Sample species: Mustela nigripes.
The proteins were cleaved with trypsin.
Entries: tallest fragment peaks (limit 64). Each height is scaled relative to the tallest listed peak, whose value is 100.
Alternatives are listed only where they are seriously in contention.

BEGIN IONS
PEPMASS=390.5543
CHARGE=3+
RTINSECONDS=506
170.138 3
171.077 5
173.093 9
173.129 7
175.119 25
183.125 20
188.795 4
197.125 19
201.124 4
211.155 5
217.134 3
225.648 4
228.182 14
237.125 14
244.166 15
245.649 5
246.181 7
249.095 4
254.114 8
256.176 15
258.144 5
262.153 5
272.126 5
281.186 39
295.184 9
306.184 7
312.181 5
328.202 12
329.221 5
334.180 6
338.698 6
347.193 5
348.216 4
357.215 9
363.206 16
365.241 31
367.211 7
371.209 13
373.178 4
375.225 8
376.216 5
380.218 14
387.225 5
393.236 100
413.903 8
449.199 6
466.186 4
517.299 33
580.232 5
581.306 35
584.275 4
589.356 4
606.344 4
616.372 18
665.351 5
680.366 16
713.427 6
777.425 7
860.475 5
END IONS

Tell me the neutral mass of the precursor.
1168.641 Da; that is (m/z − 1.00728) times 3.

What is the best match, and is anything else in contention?
RVHPVSTM(+15.99)VK (0.99)

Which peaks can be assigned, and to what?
{"246.181": "y2 +VK", "680.366": "y6", "256.176": "b2 +RV", "393.236": "b3 +H", "197.125": "b3²⁺", "245.649": "b4²⁺ +P", "589.356": "b5 +V", "295.184": "b5²⁺", "338.698": "b6²⁺ +S", "329.221": "y3-CH4SO", "517.299": "y5-CH4SO", "375.225": "b3-H2O", "380.218": "b7-H2O²⁺", "860.475": "b8-CH4SO", "228.182": "a2", "365.241": "a3"}